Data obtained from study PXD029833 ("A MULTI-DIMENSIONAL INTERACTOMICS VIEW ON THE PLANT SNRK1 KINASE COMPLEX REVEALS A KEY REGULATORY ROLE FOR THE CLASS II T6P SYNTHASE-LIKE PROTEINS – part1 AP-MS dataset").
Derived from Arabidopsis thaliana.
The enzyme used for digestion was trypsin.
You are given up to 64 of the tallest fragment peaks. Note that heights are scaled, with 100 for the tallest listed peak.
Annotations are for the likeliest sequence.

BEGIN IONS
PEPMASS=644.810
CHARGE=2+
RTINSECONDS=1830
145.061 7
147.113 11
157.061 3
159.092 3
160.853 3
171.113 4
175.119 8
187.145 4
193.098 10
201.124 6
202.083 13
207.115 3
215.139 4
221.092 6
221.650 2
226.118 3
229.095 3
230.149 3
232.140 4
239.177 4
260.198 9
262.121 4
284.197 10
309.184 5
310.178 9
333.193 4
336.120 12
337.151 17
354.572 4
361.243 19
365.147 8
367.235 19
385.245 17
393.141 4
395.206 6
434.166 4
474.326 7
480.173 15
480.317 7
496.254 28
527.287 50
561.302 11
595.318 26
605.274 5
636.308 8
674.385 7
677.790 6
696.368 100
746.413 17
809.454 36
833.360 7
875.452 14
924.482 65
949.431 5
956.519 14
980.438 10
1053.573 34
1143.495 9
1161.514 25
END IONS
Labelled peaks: 175.119: y1 +R, 232.140: y2 +G, 395.206: y3 +Y, 496.254: y4 +T, 595.318: y5 +V, 696.368: y6 +T, 809.454: y7 +I, 924.482: y8 +D, 145.061: b2 +SG, 202.083: b3 +G, 365.147: b4 +Y, 480.173: b5 +D, 337.151: a4, 636.308: precursor-17^2, 187.145: int(IT-28), 193.098: int(GY-28), 201.124: int(TV), 215.139: int(IT), 221.092: int(GY), 336.120: int(GYD), 393.141: int(GGYD)
Proposed peptide: SGGYDITVTYGR [99%]
Modifications: none | Molecular formula: C56H85N15O20 | Calculated monoisotopic mass: 1287.6095 Da | Explained intensity: 51% | Bond coverage: 10 of 11 | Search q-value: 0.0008 | Observed mass: 1287.605 Da | Peptide ends: one end was not made by the enzyme